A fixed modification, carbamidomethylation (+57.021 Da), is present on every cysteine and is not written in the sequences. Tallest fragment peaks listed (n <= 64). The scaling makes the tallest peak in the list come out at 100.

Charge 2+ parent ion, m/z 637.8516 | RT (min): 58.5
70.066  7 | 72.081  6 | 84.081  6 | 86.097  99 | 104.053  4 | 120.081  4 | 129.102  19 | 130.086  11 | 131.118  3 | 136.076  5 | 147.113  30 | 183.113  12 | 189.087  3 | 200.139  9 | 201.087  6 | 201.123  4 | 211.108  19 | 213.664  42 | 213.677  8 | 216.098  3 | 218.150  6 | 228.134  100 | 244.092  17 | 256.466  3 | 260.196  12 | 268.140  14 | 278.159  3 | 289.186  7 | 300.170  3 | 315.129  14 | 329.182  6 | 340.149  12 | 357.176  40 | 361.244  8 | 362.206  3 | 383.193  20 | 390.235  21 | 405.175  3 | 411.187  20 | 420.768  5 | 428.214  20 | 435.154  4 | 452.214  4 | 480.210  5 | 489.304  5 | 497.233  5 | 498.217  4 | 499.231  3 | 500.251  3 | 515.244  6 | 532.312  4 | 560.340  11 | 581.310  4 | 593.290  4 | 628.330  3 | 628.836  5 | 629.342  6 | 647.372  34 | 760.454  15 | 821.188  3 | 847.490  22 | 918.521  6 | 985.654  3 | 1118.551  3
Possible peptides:
* LNEASLSAVTAAK | secure, 99%
Elemental formula: C54H95N15O20 | Calculated monoisotopic mass: 1273.6878 Da | Bonds covered: 12 of 12 | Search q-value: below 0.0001 | Source protein: Probable electron transfer flavoprotein subunit alpha (CNAG_06806, J9VKA2) | Location: 38-50 | Taxon: Cryptococcus neoformans | Observed mass: 1273.689 Da
Assignments:
  72.081 imm(V)
  84.081 imm(K-NH3)
  86.097 imm(L/I)
  129.102 y1-H2O
  130.086 y1-NH3
  147.113 y1
  200.139 a2
  201.087 int. EA
  201.123 y2-NH3
  211.108 b2-NH3
  216.098 int. NE-CO
  218.150 y2
  228.134 b2
  244.092 int. NE
  289.186 y3
  315.129 int. NEA
  329.182 a3
  340.149 b3-NH3
  357.176 b3
  390.235 y4
  411.187 b4-NH3
  428.214 b4
  489.304 y5
  497.233 b5-H2O
  498.217 b5-NH3
  515.244 b5
  560.340 y6
  581.310 y12++
  628.330 b6
  629.342 precursor-NH3++
  647.372 y7
  760.454 y8
  847.490 y9
  918.521 y10

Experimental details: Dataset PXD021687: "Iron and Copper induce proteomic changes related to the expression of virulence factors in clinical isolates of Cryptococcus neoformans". Taxon: Cryptococcus neoformans VNI. Sample conditions: strain: clinical isolate 2807 (VNI); material: cytoplasmic protein extract of yeast cells; medium: minimal medium. Digestion was done with trypsin. Run on Q Exactive HF.